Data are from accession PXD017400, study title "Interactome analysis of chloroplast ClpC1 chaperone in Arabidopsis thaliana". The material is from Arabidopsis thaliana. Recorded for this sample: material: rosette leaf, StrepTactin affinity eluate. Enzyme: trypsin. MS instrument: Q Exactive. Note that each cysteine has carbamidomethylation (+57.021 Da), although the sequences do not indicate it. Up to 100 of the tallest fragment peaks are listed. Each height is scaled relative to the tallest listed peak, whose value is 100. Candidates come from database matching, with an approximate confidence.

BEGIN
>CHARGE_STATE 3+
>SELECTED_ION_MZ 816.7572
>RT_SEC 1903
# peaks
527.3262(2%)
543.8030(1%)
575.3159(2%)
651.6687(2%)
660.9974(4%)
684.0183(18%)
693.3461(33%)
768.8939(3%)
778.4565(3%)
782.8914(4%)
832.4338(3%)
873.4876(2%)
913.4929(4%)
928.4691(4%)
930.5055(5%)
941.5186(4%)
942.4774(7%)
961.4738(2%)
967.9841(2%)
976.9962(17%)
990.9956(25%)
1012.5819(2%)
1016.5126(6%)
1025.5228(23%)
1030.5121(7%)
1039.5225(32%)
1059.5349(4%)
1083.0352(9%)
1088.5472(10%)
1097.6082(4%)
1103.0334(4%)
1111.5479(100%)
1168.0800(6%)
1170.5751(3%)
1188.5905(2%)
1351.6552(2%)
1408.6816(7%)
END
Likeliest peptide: LIGSPPGYVGYT(+27.99)EGGQLTEAVRR, probability 0.25 / something else, probability 0.75
Precursor neutral mass: 2447.250 Da
Peak identities: 543.8030 y10++; 782.8914 y14++; 832.4338 y15++; 941.5186 b10; 942.4774 y17++; 990.9956 y18++; 1030.5121 y19-H2O++; 1039.5225 y19++; 1083.0352 y20++; 1103.0334 y21-NH3++; 1111.5479 y21++; 1168.0800 y22++